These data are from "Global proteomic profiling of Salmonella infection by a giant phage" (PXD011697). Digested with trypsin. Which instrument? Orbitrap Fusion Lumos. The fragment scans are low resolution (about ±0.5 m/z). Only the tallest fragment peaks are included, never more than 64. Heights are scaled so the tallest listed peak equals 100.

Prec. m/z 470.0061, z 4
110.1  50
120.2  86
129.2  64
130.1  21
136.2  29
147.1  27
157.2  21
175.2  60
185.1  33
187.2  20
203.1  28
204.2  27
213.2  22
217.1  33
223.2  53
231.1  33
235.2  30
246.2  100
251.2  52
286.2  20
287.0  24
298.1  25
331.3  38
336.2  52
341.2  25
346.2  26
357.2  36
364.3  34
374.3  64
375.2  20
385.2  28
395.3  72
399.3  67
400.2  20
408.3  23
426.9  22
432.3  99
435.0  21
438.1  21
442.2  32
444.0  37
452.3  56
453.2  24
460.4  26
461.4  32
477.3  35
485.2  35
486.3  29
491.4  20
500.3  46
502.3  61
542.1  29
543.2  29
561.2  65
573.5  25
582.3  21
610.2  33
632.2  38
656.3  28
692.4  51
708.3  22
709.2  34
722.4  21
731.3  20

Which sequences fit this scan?
HILLKPSPIM(ox)NDQQAR
Estimated probability: 99%
Not ruled out: -

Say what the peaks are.
* 175.2 = y1
* 246.2 = y2
* 374.3 = y3
* 502.3 = y4
* 731.3 = y6
* 251.2 = b2
* 364.3 = b3
* 477.3 = b4
* 395.3 = b7++
* 444.0 = b8++
* 500.3 = b9++
* 157.2 = y1-H2O
* 346.2 = b3-H2O
* 435.0 = b8-H2O++
* 491.4 = b9-H2O++
* 223.2 = a2
* 336.2 = a3
* 110.1 = immonium H
* 375.2 = y3 13C

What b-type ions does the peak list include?
b2, b3, b4, b7, b8 and b9.

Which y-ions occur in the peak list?
y1, y2, y3, y4 and y6.

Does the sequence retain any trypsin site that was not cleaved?
Zero.

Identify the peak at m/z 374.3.
The peak at m/z 374.3 comes from y3, that is, the last 3 residues (QAR), charge 1+.